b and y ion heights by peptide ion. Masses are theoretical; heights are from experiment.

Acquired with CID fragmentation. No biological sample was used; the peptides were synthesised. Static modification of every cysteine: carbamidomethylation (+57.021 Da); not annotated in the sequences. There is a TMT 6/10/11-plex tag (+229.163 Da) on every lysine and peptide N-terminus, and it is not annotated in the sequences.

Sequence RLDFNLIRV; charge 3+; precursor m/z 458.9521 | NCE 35
193.639,3% [b1^2]
250.181,1% [b2^2]
274.187,2% [y2]
307.695,100% [b3^2]
381.237,6% [y6^2]
386.271,4% [b1]
387.271,7% [y3]
438.250,8% [b5^2]
494.793,11% [b6^2]
495.293,5% [y8^2]
500.355,5% [y4]
551.335,13% [b7^2]
614.382,5% [b3]
761.451,26% [b4]

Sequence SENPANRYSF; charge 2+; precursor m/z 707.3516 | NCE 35
253.118,6% [y2]
317.202,19% [b1]
416.182,7% [y3]
446.245,58% [b2]
499.764,84% [b7^2]
549.254,3% [y9^2]
560.288,100% [b3]
572.283,16% [y4]
581.296,33% [b8^2]
624.812,78% [b9^2]
657.341,9% [b4]
686.326,13% [y5]
728.378,40% [b5]
757.363,5% [y6]
842.421,32% [b6]
854.416,75% [y7]
968.458,76% [y8]
998.522,1% [b7]
1097.501,20% [y9]

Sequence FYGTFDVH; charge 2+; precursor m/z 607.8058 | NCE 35
255.145,29% [y2]
370.172,3% [y3]
377.239,3% [b1]
517.241,2% [y4]
540.302,3% [b2]
597.323,2% [b3]
675.310,1% [y6]
698.371,9% [b4]
838.373,2% [y7]
845.440,5% [b5]
960.466,100% [b6]
1059.535,75% [b7]

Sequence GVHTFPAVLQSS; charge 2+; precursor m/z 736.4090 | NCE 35
321.140,3% [y3]
386.260,4% [b2]
434.225,4% [y4]
470.266,13% [b7^2]
519.800,38% [b8^2]
523.319,5% [b3]
533.293,3% [y5]
576.342,40% [b9^2]
593.317,1% [y11^2]
604.330,2% [y6]
624.367,8% [b4]
640.372,87% [b10^2]
683.888,100% [b11^2]
701.383,25% [y7]
771.435,40% [b5]
848.451,4% [y8]
868.488,1% [b6]
939.525,9% [b7]
949.499,1% [y9]
1038.593,23% [b8]
1086.558,2% [y10]
1151.677,14% [b9]

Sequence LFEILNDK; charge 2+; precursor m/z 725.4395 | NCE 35
343.254,45% [b1]
359.718,3% [y4^2]
376.276,100% [y1]
490.323,18% [b2]
491.303,16% [y2]
605.346,28% [y3]
619.365,68% [b3]
718.430,40% [y4]
732.449,19% [b4]
831.514,33% [y5]
845.533,26% [b5]
959.576,11% [b6]
960.556,26% [y6]
1074.603,88% [b7]
1107.625,44% [y7]

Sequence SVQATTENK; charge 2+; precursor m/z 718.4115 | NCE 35
317.202,55% [b1]
376.276,44% [y1]
416.271,47% [b2]
490.319,85% [y2]
544.329,100% [b3]
560.314,52% [y8^2]
615.366,64% [b4]
619.361,36% [y3]
817.462,33% [b6]
821.457,83% [y5]
892.494,92% [y6]
946.504,65% [b7]
1020.552,85% [y7]
1060.547,31% [b8]
1119.621,36% [y8]